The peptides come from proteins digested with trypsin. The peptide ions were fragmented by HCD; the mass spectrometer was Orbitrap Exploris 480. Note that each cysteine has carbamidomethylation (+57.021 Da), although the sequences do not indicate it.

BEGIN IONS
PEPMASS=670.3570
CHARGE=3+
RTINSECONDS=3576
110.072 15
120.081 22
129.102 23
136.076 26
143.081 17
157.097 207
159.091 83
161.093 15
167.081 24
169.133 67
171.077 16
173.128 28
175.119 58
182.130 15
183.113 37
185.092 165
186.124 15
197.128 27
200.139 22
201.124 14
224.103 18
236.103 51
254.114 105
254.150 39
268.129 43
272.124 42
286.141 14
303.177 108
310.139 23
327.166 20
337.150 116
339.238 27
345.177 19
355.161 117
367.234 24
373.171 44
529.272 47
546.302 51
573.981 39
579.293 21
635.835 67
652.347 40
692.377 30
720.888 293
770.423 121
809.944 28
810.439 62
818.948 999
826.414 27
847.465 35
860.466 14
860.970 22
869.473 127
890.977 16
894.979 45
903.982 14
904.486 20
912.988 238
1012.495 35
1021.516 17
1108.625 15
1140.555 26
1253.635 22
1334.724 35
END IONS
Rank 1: SPSTPVGIIQWGTRPEQR
Est. probability: 99%
Mass error: +0.1 ppm; Bonds covered: 11 of 17; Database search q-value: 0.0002; Observed mass: 2008.049 Da; Order not shown by the fragments: S1-P2, Q10-R14, P15-E16
Peak identities: 157.097: a2, 159.091: imm W, 167.081: b2-H2O, 169.133: internal PV-CO, 175.119: y1, 185.092: b2, 197.128: internal PV, 254.114: b3-H2O, 254.150: internal PVG, 268.129: internal PST-H2O, 272.124: b3, 286.141: internal PST, 303.177: y2, 345.177: a4, 355.161: b4-H2O, 367.234: internal PVGI, 373.171: b4, 529.272: y4, 579.293: y9²⁺, 635.835: y10²⁺, 692.377: y11²⁺, 720.888: y12²⁺, 770.423: y13²⁺, 809.944: y14-H2O²⁺, 810.439: y14-NH3²⁺, 818.948: y14²⁺, 826.414: y7-NH3, 860.466: y15-H2O²⁺, 860.970: y15-H2O²⁺ isotope, 869.473: y15²⁺, 903.982: y16-H2O²⁺, 904.486: y16-H2O²⁺ isotope, 912.988: y16²⁺, 1012.495: y8-NH3, 1140.555: y9-NH3, 1253.635: y10-NH3